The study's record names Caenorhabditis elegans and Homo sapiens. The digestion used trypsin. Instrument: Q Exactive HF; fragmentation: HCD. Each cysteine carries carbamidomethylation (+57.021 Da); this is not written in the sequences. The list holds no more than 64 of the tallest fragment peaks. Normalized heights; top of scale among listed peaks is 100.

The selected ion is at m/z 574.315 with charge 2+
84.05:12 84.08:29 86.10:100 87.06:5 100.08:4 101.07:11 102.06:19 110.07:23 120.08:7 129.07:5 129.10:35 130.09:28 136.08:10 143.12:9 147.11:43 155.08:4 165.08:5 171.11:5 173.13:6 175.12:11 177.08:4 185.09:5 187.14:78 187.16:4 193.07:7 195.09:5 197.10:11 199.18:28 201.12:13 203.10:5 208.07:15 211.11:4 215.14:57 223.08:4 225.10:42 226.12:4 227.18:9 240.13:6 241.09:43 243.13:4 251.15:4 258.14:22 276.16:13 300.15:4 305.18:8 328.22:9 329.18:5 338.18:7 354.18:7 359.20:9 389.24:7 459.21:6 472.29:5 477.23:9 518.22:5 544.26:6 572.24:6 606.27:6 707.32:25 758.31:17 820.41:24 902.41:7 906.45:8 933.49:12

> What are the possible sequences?
TLILTEGDSAK, very high, 99%

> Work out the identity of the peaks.
y1	147.11
y3	305.18
y5	477.23
y6	606.27
y7	707.32
y8	820.41
y9	933.49
b2	215.14
b3	328.22
y1-18	129.10
y1-17	130.09
y2-17	201.12
a2	187.14
int. LI-28	199.18
int. LI	227.18
E-18 immonium	84.05
K-17 immonium	84.08
L/I immonium	86.10
E immonium	102.06

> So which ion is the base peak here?
Peak at m/z 86.10, assigned L/I immonium: the immonium ion of leucine or isoleucine.

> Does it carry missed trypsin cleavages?
None present.

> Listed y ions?
y1, y3, y5, y6, y7, y8 and y9.

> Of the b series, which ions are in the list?
b2 and b3.